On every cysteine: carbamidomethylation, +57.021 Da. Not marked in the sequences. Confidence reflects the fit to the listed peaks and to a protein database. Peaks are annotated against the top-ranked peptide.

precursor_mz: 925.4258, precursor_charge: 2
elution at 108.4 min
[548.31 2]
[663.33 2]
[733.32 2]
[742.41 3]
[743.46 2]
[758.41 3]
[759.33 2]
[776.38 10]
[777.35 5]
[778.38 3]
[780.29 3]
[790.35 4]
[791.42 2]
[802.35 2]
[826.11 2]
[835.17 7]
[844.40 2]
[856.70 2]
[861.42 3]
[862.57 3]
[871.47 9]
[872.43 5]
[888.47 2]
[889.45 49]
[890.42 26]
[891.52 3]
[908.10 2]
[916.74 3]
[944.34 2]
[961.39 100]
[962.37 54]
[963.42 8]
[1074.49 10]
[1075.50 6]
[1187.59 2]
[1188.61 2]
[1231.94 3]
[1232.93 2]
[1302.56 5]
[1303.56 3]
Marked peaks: 733.32 = y(6); 961.39 = y(8); 1074.49 = y(9); 1302.56 = y(11); 548.31 = b(5); 663.33 = b(6); 776.38 = b(7); 889.45 = b(8); 944.34 = y(8)-NH3; 758.41 = b(7)-H2O; 871.47 = b(8)-H2O; 861.42 = a(8); 759.33 = b(7)-H2O+i; 777.35 = b(7)+i; 872.43 = b(8)-H2O+i; 890.42 = b(8)+i; 962.37 = y(8)+i; 1075.50 = y(9)+i; 1303.56 = y(11)+i
Peptide candidates:
1. VFSDVDLIPMNDHNAY - 99%
Precursor mass error: +1.0 ppm
Intensity explained: 83%
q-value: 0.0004
Protein match: Beta-1,4-galactosyltransferase 1 (B4GALT1, P15291)
Position in protein: 245-260
Precursor neutral mass: 1848.837 Da
Stretches of unproven order: V1-V5, P9-M10, N11-Y16

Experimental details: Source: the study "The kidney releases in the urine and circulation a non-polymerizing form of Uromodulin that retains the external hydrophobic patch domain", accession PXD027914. Derived from Homo sapiens. Sample conditions: method: Orbitrap Fusion Lumos, chymotrypsin digest, CID. The digestion used chymotrypsin. Fragmentation by CID. The fragment scans are low resolution (about ±0.5 m/z).